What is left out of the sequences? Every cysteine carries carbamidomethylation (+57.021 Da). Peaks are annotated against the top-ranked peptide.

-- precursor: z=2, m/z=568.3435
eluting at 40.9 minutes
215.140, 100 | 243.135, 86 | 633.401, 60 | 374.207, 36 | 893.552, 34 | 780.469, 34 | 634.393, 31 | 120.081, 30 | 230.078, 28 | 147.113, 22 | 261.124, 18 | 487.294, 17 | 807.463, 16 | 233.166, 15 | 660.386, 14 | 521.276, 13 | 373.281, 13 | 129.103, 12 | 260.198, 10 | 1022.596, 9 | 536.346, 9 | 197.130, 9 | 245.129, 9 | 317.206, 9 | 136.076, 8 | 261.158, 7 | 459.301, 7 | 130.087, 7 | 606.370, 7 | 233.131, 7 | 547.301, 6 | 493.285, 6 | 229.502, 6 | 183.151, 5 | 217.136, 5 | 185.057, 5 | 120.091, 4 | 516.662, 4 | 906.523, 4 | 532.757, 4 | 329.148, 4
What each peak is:
Imm-F	120.081
y1-H2O	129.103
y1-NH3	130.087
Imm-Y	136.076
y1	147.113
a2	215.140
FP-CO internal	217.136
PY-CO internal	233.131
b2	243.135
FP internal	245.129
y2	260.198
PY internal	261.124
y5++	317.206
y3	373.281
PYL internal	374.207
PYLI internal	487.294
IFPY internal	521.276
y4	536.346
y5	633.401
y6	780.469
y7	893.552
y8	1022.596
Proposed peptide: LEIFPYLIK
Est. probability: 0.99
Other contenders: -
Molecular formula: C58H90N10O13 | Monoisotopic mass: 1134.6689 Da | Precursor mass error: +3.1 ppm | Bond coverage: 8 of 8 | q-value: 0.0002

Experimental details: Recorded for this sample: organism: Plasmodium falciparum; strain: NF54; extract: streptavidin pull-down of biotinylated proteins; method: nanoLC-MS/MS Orbitrap Exploris 480 DDA positive mode. The digestion used trypsin. Acquired with HCD fragmentation.